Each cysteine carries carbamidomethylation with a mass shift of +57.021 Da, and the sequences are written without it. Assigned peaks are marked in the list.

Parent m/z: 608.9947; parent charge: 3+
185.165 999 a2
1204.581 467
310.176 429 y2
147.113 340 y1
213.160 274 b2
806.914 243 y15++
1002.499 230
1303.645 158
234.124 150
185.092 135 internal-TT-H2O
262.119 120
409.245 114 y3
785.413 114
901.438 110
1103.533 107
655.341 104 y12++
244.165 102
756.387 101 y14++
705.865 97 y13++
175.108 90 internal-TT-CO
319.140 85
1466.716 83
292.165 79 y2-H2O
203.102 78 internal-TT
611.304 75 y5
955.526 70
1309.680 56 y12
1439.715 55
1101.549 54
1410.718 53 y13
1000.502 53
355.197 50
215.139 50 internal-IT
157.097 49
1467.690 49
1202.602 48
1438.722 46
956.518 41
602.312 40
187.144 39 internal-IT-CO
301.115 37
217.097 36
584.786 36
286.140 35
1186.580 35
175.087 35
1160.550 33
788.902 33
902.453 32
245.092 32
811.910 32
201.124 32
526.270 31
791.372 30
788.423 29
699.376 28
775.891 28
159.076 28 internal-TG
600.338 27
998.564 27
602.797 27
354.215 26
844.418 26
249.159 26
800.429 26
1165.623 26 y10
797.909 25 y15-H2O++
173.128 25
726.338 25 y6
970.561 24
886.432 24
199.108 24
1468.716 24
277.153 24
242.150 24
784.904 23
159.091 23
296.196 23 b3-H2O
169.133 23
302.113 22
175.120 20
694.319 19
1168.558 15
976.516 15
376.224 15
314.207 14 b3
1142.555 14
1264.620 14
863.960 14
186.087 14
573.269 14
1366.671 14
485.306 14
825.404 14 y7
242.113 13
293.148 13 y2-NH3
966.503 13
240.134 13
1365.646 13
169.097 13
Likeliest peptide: VITTTGSAIRVDSDVYK (near certain)
PTMs: none
Chemical formula: C79H133N21O28
Calculated monoisotopic mass: 1823.9629 Da
Precursor mass error: -0.3 ppm
Share of listed intensity explained: 50%
Bond coverage: 11 of 16
Protein's organism: Equus caballus
Order not shown by the fragments: V1-I2, G6-S7, A8-R10, S13-D14

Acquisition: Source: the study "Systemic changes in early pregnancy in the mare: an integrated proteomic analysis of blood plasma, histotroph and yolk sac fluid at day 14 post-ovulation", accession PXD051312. Derived from Equus caballus. The enzyme used for digestion was trypsin. Fragmentation method: HCD.